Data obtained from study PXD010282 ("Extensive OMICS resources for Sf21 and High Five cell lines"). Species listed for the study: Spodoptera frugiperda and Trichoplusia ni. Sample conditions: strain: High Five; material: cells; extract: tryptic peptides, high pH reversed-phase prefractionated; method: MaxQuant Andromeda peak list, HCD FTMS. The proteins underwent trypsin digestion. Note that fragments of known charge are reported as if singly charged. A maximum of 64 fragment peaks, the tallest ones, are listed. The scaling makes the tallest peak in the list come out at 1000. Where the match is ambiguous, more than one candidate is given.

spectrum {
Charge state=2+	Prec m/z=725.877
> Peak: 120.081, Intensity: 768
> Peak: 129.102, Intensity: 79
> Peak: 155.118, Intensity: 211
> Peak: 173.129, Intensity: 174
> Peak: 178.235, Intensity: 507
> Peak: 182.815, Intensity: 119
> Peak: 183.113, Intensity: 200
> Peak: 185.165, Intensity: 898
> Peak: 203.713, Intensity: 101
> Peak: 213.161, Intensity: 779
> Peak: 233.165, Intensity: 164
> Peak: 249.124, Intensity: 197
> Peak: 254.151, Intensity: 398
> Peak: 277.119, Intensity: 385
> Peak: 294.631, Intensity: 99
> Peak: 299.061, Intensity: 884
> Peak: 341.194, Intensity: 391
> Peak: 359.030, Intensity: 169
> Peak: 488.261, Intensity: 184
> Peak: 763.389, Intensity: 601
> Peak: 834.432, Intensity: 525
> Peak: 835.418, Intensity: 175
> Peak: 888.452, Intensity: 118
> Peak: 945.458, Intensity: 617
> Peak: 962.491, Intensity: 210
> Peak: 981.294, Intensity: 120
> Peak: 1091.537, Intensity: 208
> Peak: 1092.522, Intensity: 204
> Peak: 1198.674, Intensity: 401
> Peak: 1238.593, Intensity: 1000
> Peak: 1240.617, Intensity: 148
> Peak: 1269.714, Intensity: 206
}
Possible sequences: {"VLFEQAFQFHGK": 0.99}
Modified residues: none
Molecular formula: C70H99N17O17
Observed mass: 1449.739 Da
Order taken from the database: V1-L2, F7-Q8, H10-K12
Fragment annotation: 120.081 imm(F); 129.102 y1-H2O; 185.165 a2; 213.161 b2; 249.124 int. FE-CO; 277.119 int. FE; 341.194 y3; 488.261 y4; 763.389 y6; 834.432 y7; 945.458 y8-NH3; 962.491 y8; 1091.537 y9; 1238.593 y10